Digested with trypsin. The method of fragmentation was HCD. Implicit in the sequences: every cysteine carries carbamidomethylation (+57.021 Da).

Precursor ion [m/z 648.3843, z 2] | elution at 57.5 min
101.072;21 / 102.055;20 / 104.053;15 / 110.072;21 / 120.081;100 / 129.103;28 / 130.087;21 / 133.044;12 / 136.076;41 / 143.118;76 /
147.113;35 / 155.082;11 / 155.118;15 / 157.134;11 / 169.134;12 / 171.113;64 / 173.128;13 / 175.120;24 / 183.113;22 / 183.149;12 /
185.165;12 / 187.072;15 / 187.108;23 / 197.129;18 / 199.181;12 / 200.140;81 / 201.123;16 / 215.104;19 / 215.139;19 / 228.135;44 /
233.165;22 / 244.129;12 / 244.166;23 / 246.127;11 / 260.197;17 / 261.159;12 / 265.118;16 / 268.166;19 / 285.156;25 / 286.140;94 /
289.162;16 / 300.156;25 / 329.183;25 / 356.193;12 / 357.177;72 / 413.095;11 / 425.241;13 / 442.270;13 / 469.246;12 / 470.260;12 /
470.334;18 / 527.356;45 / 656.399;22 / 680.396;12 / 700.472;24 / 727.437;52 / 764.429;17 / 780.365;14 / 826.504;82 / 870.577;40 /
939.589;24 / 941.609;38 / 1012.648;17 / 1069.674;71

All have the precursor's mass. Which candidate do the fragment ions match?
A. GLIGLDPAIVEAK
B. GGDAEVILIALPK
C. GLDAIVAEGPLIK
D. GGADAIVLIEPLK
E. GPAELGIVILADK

GLDAIVAEGPLIK, choice C.

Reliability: 0.99
Labelled peaks:
* 102.055 = imm(E)
* 129.103 = y1-H2O
* 130.087 = y1-NH3
* 143.118 = a2
* 147.113 = y1
* 171.113 = b2
* 260.197 = y2
* 268.166 = int. GPL
* 286.140 = b3
* 300.156 = int. LDA
* 329.183 = a4
* 357.177 = b4
* 442.270 = a5
* 470.260 = b5
* 470.334 = y4
* 527.356 = y5
* 656.399 = y6
* 727.437 = y7
* 826.504 = y8
* 939.589 = y9